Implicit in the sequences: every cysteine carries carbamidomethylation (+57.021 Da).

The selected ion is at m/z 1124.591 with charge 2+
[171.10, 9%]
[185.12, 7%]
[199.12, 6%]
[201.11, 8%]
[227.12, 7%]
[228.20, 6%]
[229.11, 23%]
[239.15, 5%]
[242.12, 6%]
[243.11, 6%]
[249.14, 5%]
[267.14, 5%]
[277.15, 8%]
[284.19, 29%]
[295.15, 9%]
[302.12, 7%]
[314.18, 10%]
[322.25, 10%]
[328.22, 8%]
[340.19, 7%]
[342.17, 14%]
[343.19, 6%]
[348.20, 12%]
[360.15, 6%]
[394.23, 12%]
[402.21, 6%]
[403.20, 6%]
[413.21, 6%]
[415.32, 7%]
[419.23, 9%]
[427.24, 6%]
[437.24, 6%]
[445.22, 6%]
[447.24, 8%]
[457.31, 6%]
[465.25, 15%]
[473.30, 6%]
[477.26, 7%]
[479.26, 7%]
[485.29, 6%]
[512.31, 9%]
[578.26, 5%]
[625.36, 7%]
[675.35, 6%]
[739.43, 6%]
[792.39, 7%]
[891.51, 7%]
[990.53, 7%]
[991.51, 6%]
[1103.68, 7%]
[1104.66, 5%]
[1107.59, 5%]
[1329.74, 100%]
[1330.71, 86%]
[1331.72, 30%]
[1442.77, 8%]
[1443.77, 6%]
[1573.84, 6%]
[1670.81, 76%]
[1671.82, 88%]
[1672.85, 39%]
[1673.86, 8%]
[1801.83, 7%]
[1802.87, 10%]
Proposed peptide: VAIYMPMIPELVVAMLACAR
P(correct): 0.99
Molecular formula: C101H170N24O25S4
Monoisotopic mass: 2247.1652 Da
Peak labels:
[171.10, 9%] [b2]
[185.12, 7%] [none]
[199.12, 6%] [none]
[201.11, 8%] [none]
[227.12, 7%] [none]
[228.20, 6%] [none]
[229.11, 23%] [y2-NH3]
[239.15, 5%] [none]
[242.12, 6%] [none]
[243.11, 6%] [none]
[249.14, 5%] [none]
[267.14, 5%] [b3-NH3]
[277.15, 8%] [none]
[284.19, 29%] [b3]
[295.15, 9%] [none]
[302.12, 7%] [none]
[314.18, 10%] [none]
[322.25, 10%] [none]
[328.22, 8%] [none]
[340.19, 7%] [none]
[342.17, 14%] [none]
[343.19, 6%] [none]
[348.20, 12%] [none]
[360.15, 6%] [none]
[394.23, 12%] [none]
[402.21, 6%] [none]
[403.20, 6%] [none]
[413.21, 6%] [none]
[415.32, 7%] [none]
[419.23, 9%] [a4]
[427.24, 6%] [none]
[437.24, 6%] [none]
[445.22, 6%] [none]
[447.24, 8%] [b4]
[457.31, 6%] [none]
[465.25, 15%] [none]
[473.30, 6%] [none]
[477.26, 7%] [y4]
[479.26, 7%] [none]
[485.29, 6%] [none]
[512.31, 9%] [none]
[578.26, 5%] [b5]
[625.36, 7%] [none]
[675.35, 6%] [b6]
[739.43, 6%] [none]
[792.39, 7%] [y7]
[891.51, 7%] [none]
[990.53, 7%] [y9]
[991.51, 6%] [none]
[1103.68, 7%] [y10]
[1104.66, 5%] [y10 M+1]
[1107.59, 5%] [none]
[1329.74, 100%] [y12]
[1330.71, 86%] [y12 M+1]
[1331.72, 30%] [none]
[1442.77, 8%] [y13]
[1443.77, 6%] [y13 M+1]
[1573.84, 6%] [y14]
[1670.81, 76%] [y15]
[1671.82, 88%] [y15 M+1]
[1672.85, 39%] [none]
[1673.86, 8%] [none]
[1801.83, 7%] [y16]
[1802.87, 10%] [none]

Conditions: The sample under study is from Homo sapiens. Instrument of acquisition: Orbitrap Fusion. Expect fragment mass errors of up to 0.5 m/z.